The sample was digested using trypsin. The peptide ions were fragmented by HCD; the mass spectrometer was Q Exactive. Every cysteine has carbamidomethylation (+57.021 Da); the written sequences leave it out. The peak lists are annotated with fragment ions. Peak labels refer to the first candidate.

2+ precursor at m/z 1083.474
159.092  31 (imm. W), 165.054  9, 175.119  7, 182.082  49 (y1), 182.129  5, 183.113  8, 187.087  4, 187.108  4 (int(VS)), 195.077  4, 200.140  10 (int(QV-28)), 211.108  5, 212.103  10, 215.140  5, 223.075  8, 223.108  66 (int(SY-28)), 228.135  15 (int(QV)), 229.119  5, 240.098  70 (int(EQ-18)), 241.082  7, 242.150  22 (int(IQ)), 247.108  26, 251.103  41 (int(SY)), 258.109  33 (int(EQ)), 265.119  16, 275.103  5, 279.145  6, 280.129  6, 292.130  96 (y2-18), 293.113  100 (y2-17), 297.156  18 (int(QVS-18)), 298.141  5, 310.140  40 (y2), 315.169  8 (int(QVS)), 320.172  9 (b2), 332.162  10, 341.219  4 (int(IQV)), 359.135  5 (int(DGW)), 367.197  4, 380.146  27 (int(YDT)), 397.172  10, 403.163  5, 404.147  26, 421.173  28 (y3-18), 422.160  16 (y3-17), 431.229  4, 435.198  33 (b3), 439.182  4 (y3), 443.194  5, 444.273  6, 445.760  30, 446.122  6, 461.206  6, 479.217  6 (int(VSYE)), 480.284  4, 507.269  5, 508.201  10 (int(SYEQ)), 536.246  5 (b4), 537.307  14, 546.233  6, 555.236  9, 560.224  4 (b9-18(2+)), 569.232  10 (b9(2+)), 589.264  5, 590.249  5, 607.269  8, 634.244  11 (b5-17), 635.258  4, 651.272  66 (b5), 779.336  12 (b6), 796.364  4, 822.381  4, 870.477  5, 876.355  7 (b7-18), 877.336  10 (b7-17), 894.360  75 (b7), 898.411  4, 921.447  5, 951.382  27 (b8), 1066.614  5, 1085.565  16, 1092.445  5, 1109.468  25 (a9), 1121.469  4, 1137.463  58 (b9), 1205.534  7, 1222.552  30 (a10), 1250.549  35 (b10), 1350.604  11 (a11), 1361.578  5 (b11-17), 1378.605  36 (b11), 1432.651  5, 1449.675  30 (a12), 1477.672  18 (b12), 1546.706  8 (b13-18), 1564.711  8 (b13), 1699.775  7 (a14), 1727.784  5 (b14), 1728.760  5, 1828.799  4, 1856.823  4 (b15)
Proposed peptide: RYDTDQDGWIQVSYEQY
ID confidence: secure, 99%
PTMs: none; Elemental formula: C96H132N24O34; Explained intensity: 76%; Bonds covered: 15 of 16; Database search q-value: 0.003; Source protein: Programmed cell death protein 6 (PDCD6, O75340); Position in protein: 167-183; Species: Homo sapiens; Stretches of unproven order: R1-Y2